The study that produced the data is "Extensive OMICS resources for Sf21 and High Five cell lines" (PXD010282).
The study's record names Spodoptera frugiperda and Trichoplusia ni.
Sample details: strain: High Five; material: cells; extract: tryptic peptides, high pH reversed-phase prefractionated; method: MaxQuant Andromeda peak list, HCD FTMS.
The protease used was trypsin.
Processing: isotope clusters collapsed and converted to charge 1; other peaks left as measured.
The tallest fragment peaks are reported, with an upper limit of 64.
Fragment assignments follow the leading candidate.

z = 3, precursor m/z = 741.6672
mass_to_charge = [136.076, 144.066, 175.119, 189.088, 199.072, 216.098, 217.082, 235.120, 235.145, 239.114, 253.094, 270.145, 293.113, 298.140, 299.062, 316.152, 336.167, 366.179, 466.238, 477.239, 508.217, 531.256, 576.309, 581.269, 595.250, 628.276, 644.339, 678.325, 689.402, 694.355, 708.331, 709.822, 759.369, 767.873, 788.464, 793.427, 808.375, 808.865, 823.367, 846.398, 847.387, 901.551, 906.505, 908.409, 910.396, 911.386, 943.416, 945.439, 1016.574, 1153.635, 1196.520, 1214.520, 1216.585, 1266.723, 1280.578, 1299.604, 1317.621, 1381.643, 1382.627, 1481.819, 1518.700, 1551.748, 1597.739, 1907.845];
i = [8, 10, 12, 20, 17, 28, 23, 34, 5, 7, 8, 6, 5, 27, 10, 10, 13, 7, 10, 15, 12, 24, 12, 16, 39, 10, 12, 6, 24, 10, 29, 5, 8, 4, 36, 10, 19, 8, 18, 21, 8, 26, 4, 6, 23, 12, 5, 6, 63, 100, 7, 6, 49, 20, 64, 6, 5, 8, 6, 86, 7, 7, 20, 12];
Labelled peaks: 175.119: y1 +R; 508.217: y4 +AM(ox)D; 595.250: y5 +S; 708.331: y6 +L; 823.367: y7 +D; 910.396: y8 +S; 1280.578: y12; 1381.643: y13 +T; 1518.700: y14 +H; 808.375: y15^2 +P; 1907.845: y17 +YE; 217.082: b2 +DT; 316.152: b3 +V; 943.416: b8; 1214.520: b11 +PSS; 531.256: y5-CH4SO; 644.339: y6-CH4SO; 846.398: y8-CH4SO; 1216.585: y12-CH4SO; 1317.621: y13-CH4SO; 1551.748: y15-CH4SO; 1597.739: y15-H2O; 199.072: b2-H2O; 298.140: b3-H2O; 1196.520: b11-H2O; 1382.627: b13-H2O; 189.088: a2; 336.167: internal-PHT; 136.076: imm. Y
Interpretation: DTVYEPHTPSSVSDLSAM(ox)DR (99%)
Chemical formula: C92H143N25O37S
Calculated monoisotopic mass: 2221.9797 Da
Bond coverage: 13 of 19
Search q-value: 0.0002
Species: Trichoplusia ni